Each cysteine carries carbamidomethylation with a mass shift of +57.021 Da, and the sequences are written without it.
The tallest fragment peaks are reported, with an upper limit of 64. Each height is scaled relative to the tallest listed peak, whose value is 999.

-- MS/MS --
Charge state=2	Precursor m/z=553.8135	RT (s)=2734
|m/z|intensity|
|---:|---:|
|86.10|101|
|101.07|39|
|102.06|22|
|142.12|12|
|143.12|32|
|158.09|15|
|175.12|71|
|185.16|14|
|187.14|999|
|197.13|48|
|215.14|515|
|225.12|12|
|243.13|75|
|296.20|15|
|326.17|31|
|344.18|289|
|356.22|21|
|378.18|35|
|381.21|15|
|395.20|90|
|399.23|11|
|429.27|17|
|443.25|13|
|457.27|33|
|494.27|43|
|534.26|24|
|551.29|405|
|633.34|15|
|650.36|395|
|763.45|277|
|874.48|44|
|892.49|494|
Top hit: TLEIVGVGYR [99%]
Modified residues: none
Monoisotopic mass: 1105.6132 Da
Matched intensity: 97%
Bonds covered: 7 of 9
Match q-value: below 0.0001
Protein match: Large ribosomal subunit protein uL6 (rplF, Q0RRQ6)
Organism: Frankia alni
Residues whose order the peaks leave open: T1-L2, G8-Y9
Assigned peaks: 86.10 [imm(L/I)] | 102.06 [imm(E)] | 158.09 [y1-NH3+] | 175.12 [y1+] | 187.14 [a2+] | 197.13 [b2-H2O+] | 215.14 [b2+] | 225.12 [internal LE-H2O] | 243.13 [internal LE] | 326.17 [b3-H2O+] | 344.18 [b3+] | 356.22 [internal LEI] | 378.18 [y3-NH3+] | 395.20 [y3+] | 399.23 [internal EIVG] | 429.27 [a4+] | 457.27 [b4+] | 494.27 [y4+] | 534.26 [y5-NH3+] | 551.29 [y5+] | 633.34 [y6-NH3+] | 650.36 [y6+] | 763.45 [y7+] | 874.48 [y8-H2O+] | 892.49 [y8+]

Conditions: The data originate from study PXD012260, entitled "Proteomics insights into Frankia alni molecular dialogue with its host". Sample organism: Frankia alni ACN14a. Sample conditions: strain: ACN14a. Proteolytic enzyme: trypsin. Instrument: Q Exactive.